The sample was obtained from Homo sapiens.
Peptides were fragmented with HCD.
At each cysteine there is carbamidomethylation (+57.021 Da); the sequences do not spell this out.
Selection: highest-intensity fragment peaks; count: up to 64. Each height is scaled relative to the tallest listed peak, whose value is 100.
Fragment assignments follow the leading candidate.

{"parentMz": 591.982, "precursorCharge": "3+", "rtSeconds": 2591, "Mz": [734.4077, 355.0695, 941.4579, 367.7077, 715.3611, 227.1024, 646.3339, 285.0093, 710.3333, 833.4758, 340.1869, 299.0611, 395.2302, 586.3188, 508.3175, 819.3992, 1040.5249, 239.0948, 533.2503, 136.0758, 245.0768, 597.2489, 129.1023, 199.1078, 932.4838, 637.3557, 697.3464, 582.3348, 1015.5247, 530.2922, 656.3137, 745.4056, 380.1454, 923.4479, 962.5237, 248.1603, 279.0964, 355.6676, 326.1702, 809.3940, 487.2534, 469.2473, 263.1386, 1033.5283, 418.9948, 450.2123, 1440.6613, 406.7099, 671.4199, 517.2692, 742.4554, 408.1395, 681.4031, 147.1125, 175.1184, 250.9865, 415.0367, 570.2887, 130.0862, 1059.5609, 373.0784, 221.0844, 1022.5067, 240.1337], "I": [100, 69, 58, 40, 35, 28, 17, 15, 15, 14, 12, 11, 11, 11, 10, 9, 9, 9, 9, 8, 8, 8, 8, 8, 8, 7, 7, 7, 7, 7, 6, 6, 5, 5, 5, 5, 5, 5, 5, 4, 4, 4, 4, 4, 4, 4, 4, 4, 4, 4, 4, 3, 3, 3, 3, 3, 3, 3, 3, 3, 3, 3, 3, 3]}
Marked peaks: y1 at 147.1125, y2 at 248.1603, y3 at 395.2302, y4 at 508.3175, y5 at 637.3557, y6 at 734.4077, y6²⁺ at 367.7077, y7 at 833.4758, y8 at 962.5237, y9²⁺ at 530.2922, b5 at 586.3188, b6 at 715.3611, b7²⁺ at 406.7099, b8 at 941.4579, b9 at 1040.5249, y1-H2O at 129.1023, y1-NH3 at 130.0862, b2-NH3 at 240.1337, b6-H2O at 697.3464, b8-H2O at 923.4479, b9-H2O at 1022.5067, int EP-CO at 199.1078, int EP at 227.1024, int DE at 245.0768, int PEV at 326.1702, int PEI at 340.1869, int PEIF at 487.2534
Putative IDs: {"KQTLDEPEVPEIFTK": "very strong"}
Mods: none
Elemental formula: C80H128N18O27
Intensity explained: 59%
Source protein: Zinc finger CCHC domain-containing protein 8 (ZCCHC8, Q6NZY4)
Location: 575-589
Neutral mass: 1772.924 Da
Residues the ladder does not order: K1-D5